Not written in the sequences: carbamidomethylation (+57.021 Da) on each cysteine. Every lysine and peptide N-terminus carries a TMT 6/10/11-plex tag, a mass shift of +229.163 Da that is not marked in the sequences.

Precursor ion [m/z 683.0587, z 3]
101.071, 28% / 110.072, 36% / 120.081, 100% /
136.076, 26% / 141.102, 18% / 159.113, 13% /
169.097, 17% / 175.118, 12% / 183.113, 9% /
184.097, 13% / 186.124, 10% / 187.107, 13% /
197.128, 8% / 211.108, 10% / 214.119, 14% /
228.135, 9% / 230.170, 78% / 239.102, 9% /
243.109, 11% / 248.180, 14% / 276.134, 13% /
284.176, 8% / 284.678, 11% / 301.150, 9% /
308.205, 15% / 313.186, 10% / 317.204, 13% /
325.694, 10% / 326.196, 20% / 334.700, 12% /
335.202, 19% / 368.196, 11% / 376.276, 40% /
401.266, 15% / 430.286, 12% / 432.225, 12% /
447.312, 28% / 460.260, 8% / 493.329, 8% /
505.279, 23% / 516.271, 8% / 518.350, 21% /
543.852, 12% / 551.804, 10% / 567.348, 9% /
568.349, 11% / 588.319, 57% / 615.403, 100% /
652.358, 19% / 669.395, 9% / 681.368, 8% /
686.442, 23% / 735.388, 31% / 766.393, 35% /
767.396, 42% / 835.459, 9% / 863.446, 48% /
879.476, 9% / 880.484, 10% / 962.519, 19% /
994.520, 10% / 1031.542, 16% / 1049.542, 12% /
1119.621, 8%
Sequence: TEQFQVSVNVAPAAK
Assignment confidence: secure, 99%
Mods: only the fixed ones
Monoisotopic mass: 2046.1515 Da
Mass error: +1.3 ppm
Explained intensity: 60%
Bonds covered: 11 of 14
Organism: Canis lupus
Measured neutral mass: 2046.154 Da
Residues the ladder does not order: T1-E2, V8-V10
Identified fragments: [(120.081, "immonium F"), (615.403, "y4"), (230.170, "tag ion"), (588.319, "b3"), (863.446, "b5"), (376.276, "y1"), (735.388, "b4"), (447.312, "y2"), (101.071, "immonium Q"), (686.442, "y5"), (518.350, "y3"), (962.519, "b6"), (141.102, "int AP-CO"), (169.097, "int AP"), (1031.542, "b7-H2O"), (308.205, "y4²⁺"), (214.119, "int VN"), (187.107, "int VS"), (159.113, "int VS-CO"), (276.134, "int QF"), (430.286, "y2-NH3"), (1049.542, "b7"), (186.124, "int VN-CO"), (313.186, "int VNV"), (228.135, "int QV"), (301.150, "int SVN"), (460.260, "b2")]

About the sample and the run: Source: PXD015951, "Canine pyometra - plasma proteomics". Sample from Canis lupus familiaris. Plasma proteome profiles of dogs with pyometra, a uterine inflammatory disease from secondary bacterial infection, were compared with clinically healthy dogs. Six healthy and six affected bitches were analysed with TMT sixplex labelling, with a pooled internal standard in each set. Lithium-heparin plasma; BCA, reduction (DTT), alkylation (IAA), acetone precipitation, trypsin digestion; TMT sixplex labelling with pooled internal standard at 126; nanoLC C18 50 cm, 120 min gradient; Q Exactive Plus DDA Top8 positive mode, HCD. Experimental condition: material: blood plasma. Protease: trypsin. Data were collected on Q Exactive Plus.